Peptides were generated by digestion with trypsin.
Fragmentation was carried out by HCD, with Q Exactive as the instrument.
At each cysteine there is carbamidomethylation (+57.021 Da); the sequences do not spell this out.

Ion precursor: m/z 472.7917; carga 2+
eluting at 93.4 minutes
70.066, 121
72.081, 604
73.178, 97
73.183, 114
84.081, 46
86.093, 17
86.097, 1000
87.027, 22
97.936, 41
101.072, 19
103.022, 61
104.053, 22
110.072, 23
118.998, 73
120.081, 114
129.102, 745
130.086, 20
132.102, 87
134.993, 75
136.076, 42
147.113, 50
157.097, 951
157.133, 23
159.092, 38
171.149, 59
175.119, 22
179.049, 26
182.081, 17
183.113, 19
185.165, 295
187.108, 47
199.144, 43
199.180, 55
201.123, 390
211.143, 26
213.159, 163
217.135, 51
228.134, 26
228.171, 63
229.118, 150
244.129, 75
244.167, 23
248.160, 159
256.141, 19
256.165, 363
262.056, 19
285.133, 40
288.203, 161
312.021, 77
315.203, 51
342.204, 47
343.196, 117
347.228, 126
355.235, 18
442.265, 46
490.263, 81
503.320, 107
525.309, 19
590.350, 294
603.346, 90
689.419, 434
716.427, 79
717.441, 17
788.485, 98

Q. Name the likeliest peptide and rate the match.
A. (+43.01)-LVVSGVVTK
Match confidence: 0.90

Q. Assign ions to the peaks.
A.
imm(V): 72.08
imm(K-NH3): 84.08
imm(L/I): 86.10
a(1): 129.10
y(1)-NH3: 130.09
y(1): 147.11
b(1): 157.10
int. VV-CO: 171.15
int. VT-H2O: 183.11
int. VS: 187.11
int. VV: 199.14
int. VT: 201.12
a(2): 228.17
int. VSG: 244.13
y(2): 248.16
b(2): 256.17
int. VVSG: 343.20
y(3): 347.23
b(3): 355.24
b(4): 442.27
y(5): 503.32
y(6): 590.35
y(7): 689.42
y(8): 788.49